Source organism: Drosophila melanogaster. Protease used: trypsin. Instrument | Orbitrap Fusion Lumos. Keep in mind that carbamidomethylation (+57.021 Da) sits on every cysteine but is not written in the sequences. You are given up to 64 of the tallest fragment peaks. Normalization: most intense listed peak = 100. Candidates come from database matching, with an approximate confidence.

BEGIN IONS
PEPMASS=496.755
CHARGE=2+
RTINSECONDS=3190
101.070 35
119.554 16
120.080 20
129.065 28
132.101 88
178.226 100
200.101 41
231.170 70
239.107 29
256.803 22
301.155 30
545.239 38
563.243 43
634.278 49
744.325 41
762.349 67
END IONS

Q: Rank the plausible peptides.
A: {"GAADFTAQVI": "99%"}

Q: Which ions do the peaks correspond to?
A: [(132.101, "y1 +I"), (231.170, "y2 +V"), (129.065, "b2 +GA"), (200.101, "b3 +A"), (563.243, "b6 +DFT"), (634.278, "b7 +A"), (762.349, "b8 +Q"), (545.239, "b6-H2O"), (744.325, "b8-H2O"), (101.070, "a2"), (120.080, "imm F")]

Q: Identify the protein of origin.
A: Elongation factor 1-alpha 1 (eEF1alpha1, P08736), residues 336 to 345; number of other genes with the same peptide: 1.

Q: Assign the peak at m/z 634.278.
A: m/z: 634.278 | Ion: b7 | Description: the first 7 residues (GAADFTA), charge 1+

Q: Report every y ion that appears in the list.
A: y1 and y2.

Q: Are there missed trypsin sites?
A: The peptide contains none.